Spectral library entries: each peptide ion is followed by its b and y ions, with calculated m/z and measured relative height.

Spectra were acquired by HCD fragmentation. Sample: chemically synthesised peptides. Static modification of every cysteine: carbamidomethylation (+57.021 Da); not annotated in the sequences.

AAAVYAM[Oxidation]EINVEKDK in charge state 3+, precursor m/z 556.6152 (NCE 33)
[143.08,1.000] b2
[147.11,0.186] y1
[214.12,0.773] b3
[262.14,0.335] y2
[313.19,0.109] b4
[366.70,0.013] y6²⁺
[390.23,0.296] y3
[476.25,0.018] b5
[487.76,0.034] y8²⁺
[519.28,0.304] y4
[547.29,0.018] b6
[561.28,0.352] y9²⁺
[596.80,0.577] y10²⁺
[618.35,0.156] y5
[678.33,0.875] y11²⁺
[727.86,0.223] y12²⁺
[732.39,0.642] y6
[763.38,0.188] y13²⁺
[798.90,0.042] y14²⁺
[845.47,0.404] y7
[974.52,0.471] y8
[1121.55,0.237] y9
[1192.59,0.266] y10
[1355.65,0.110] y11

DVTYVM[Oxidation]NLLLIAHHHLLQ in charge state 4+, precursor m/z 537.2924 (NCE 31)
[147.08,0.551] y1
[215.10,0.602] b2
[260.16,0.389] y2
[316.15,0.162] b3
[479.21,0.180] b4
[484.77,0.192] y8²⁺
[510.30,0.124] y4
[541.32,0.402] y9²⁺
[578.28,0.116] b5
[597.86,1.000] y10²⁺
[647.36,0.231] y5
[654.40,0.179] y11²⁺
[711.42,0.216] y12²⁺
[725.32,0.121] b6
[784.42,0.238] y6
[784.94,0.321] y13²⁺
[834.47,0.252] y14²⁺
[839.36,0.102] b7
[855.46,0.336] y7
[968.54,0.204] y8
[1081.63,0.264] y9

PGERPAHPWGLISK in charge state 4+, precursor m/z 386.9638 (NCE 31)
[147.11,1.000] y1
[155.08,0.090] b2
[234.14,0.613] y2
[249.13,0.058] b7³⁺
[304.66,0.059] b6²⁺
[313.18,0.059] y8³⁺
[343.51,0.070] b9³⁺
[347.23,0.208] y3
[362.51,0.066] b10³⁺
[373.19,0.532] b7²⁺
[400.74,0.689] y7²⁺
[421.72,0.084] b8²⁺
[440.23,0.180] b4
[460.31,0.320] y4
[483.27,0.179] y13³⁺
[517.33,0.529] y5
[543.27,0.691] b10²⁺
[599.81,0.253] b11²⁺
[608.32,0.622] b6
[703.41,0.571] y6
[745.37,0.468] b7
[800.47,0.110] y7

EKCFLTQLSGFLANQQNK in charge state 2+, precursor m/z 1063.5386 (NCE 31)
[147.11,0.077] y1
[258.14,0.126] b2
[261.16,0.253] y2
[389.21,0.109] y3
[418.18,0.335] b3
[517.27,0.139] y4
[565.24,0.159] b4
[631.32,0.457] y5
[678.33,0.220] b5
[702.35,0.492] y6
[779.38,0.125] b6
[815.44,0.381] y7
[907.43,0.157] b7
[962.51,0.111] y8
[990.49,0.037] b17²⁺
[999.02,0.101] y17²⁺
[1019.53,0.566] y9
[1020.52,0.173] b8
[1106.56,1.000] y10
[1107.55,0.081] b9
[1164.57,0.038] b10
[1219.64,0.602] y11
[1311.64,0.081] b11
[1347.70,0.370] y12
[1424.72,0.097] b12
[1448.75,0.750] y13
[1495.76,0.083] b13
[1561.83,0.260] y14
[1609.80,0.045] b14
[1708.90,0.145] y15
[1737.86,0.048] b15
[1868.93,0.057] y16

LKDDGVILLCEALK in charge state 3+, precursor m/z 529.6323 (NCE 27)
[147.11,0.157] y1
[260.20,0.072] y2
[310.66,0.054] y5²⁺
[357.21,0.057] b3
[367.20,0.169] y6²⁺
[371.21,0.033] b7²⁺
[423.74,0.145] y7²⁺
[427.75,0.071] b8²⁺
[460.28,0.085] y4
[472.24,0.059] b4
[480.28,0.093] y8²⁺
[620.31,0.761] y5
[628.33,0.796] b6
[733.39,1.000] y6
[737.40,0.049] y13²⁺
[741.41,0.800] b7
[846.48,0.699] y7
[854.50,0.284] b8
[959.56,0.084] y8

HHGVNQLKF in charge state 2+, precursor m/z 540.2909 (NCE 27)
[166.09,0.662] y1
[275.13,0.604] b2
[294.18,0.455] y2
[337.16,0.370] b6²⁺
[457.75,0.288] b8²⁺
[471.76,0.811] y8²⁺
[673.32,0.451] b6
[786.40,1.000] b7
[805.46,0.446] y7